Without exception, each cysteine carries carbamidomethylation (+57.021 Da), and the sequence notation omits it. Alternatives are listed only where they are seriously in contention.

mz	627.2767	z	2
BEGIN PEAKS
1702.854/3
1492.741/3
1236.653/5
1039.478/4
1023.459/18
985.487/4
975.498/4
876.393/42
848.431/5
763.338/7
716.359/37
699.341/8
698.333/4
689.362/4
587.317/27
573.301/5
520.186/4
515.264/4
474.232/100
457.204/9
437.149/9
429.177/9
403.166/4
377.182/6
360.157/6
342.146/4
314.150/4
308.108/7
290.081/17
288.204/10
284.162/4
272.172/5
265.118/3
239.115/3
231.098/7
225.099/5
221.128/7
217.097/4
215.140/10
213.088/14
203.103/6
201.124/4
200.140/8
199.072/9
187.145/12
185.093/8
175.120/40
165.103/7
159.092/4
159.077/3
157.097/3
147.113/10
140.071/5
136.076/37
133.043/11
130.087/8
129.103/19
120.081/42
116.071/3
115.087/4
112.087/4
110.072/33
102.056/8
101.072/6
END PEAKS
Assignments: y1 +R at 175.12 | y3 +SD at 377.18 | y4 +P at 474.23 | y5 +I at 587.32 | y6 +E at 716.36 | y7 +C at 876.39 | y8 +F at 1023.46 | b2 +ET at 231.10 | y4-NH3 at 457.20 | b2-H2O at 213.09 | b3-H2O at 360.16 | b4-H2O at 520.19 | a1 at 102.06 | a2 at 203.10 | int. PS-CO at 157.10 | int. PS at 185.09 | int. CE at 290.08 | int. FC at 308.11 | int. CEI at 403.17 | int. FCE at 437.15 | R-NH3 immonium at 112.09 | F immonium at 120.08 | C(cam) immonium at 133.04
Matches:
1. ETFCEIPSDR, almost certain, 99%
Modifications: only the fixed ones; Elemental formula: C52H80N14O20S; Calculated monoisotopic mass: 1252.5394 Da; Precursor mass error: -0.4 ppm; Intensity explained: 58%; Cleavages seen: 7 of 9; From protein: 2,3-bisphosphoglycerate-independent phosphoglycerate mutase (PGAM, Q38AH1); Residues: 377-386

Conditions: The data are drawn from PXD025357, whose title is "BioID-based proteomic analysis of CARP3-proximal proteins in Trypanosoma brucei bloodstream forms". Sample origin: Trypanosoma brucei. enzyme=trypsin. The experiment used Q Exactive as its mass spectrometer. The software merged each recognised isotope cluster into one peak at charge 1.